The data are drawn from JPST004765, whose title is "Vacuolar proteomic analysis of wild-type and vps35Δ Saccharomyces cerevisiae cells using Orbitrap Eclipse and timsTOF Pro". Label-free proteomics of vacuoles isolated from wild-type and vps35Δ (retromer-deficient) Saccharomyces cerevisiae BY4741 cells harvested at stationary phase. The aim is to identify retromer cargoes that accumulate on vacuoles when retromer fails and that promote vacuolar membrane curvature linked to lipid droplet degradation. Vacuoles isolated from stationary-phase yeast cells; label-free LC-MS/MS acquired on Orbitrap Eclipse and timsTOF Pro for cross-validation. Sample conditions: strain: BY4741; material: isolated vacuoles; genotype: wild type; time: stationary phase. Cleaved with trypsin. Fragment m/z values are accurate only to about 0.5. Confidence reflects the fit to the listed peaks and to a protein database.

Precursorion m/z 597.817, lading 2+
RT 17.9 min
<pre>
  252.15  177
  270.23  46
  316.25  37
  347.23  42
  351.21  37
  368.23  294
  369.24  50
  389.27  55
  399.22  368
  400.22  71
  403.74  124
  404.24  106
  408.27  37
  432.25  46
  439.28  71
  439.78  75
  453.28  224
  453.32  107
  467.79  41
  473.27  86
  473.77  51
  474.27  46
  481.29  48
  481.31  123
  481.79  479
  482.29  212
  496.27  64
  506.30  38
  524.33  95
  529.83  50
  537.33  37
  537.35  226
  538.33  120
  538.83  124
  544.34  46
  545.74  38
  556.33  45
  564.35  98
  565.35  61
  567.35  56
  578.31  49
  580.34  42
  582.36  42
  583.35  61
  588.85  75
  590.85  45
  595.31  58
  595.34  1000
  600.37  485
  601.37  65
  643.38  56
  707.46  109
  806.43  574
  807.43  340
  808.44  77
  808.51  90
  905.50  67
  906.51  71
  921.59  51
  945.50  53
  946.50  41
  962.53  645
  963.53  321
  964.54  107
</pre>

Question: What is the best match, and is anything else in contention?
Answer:
- NHFPVPNVGIT | 99%

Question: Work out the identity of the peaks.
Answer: 389.27 -> y4 | 600.37 -> y6 | 252.15 -> b2 | 399.22 -> b3 | 496.27 -> b4 | 595.34 -> b5 | 806.43 -> b7 | 403.74 -> b7 2+ | 905.50 -> b8 | 453.28 -> b8 2+ | 962.53 -> b9 | 481.79 -> b9 2+ | 582.36 -> y6-H2O | 583.35 -> y6-NH3 | 578.31 -> b5-NH3 | 945.50 -> b9-NH3 | 567.35 -> a5 | 588.85 -> prec-H2O 2+ | 400.22 -> b3 isotope | 601.37 -> y6 isotope | 807.43 -> b7 isotope | 946.50 -> b9-NH3 isotope | 963.53 -> b9 isotope